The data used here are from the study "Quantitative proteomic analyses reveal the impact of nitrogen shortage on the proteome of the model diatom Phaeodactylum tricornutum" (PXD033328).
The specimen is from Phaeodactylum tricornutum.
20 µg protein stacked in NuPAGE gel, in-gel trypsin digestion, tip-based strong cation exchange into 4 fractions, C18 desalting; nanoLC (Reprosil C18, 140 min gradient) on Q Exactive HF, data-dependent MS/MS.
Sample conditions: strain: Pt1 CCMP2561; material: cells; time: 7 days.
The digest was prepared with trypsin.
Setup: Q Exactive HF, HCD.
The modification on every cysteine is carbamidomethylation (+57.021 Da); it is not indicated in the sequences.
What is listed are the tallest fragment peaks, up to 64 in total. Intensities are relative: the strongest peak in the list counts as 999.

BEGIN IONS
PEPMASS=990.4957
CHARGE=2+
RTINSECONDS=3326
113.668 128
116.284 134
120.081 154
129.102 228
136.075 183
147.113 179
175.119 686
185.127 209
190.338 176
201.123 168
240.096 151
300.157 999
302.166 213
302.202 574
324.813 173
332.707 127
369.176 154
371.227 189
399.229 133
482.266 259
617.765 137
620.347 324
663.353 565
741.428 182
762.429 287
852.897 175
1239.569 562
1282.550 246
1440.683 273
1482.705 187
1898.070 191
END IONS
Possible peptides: unknown
Observed mass: 1978.977 Da